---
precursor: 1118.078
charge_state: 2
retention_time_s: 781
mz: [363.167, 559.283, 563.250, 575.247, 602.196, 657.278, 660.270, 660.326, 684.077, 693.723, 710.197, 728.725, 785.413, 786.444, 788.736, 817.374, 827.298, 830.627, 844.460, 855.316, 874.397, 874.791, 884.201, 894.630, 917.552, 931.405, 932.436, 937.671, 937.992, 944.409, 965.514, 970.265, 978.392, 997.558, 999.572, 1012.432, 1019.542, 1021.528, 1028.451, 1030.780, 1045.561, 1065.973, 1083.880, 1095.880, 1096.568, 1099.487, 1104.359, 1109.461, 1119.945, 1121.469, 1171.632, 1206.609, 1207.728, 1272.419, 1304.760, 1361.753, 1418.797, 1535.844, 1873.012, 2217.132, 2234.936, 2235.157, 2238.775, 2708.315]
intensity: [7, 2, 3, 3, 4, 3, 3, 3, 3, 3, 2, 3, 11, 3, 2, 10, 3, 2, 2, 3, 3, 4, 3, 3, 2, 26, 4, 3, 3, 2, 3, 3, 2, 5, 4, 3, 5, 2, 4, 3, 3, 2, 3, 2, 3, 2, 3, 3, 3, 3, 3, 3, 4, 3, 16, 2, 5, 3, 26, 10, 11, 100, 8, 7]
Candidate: [+57.0215]-AAYPDLENPPLIVTPSQQPK
Certainty: tentative
Fragment ions: {"b_3": 363.17, "b_5": 575.25, "y_7": 785.41, "b_7": 817.37, "b_8": 931.41, "y_9": 997.56, "b_9": 1028.45, "y_19-NH3++": 1045.56, "y_11": 1207.73, "y_12": 1304.76, "y_13": 1418.80, "y_17": 1873.01, "parent": 2235.16}

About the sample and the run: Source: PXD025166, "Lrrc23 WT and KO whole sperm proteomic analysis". Material from Mus musculus was analysed. Recorded for this sample: material: sperm; genotype: wild type; extract: urea lysate, trypsin digest. The digest was prepared with trypsin. Instrument = timsTOF Pro.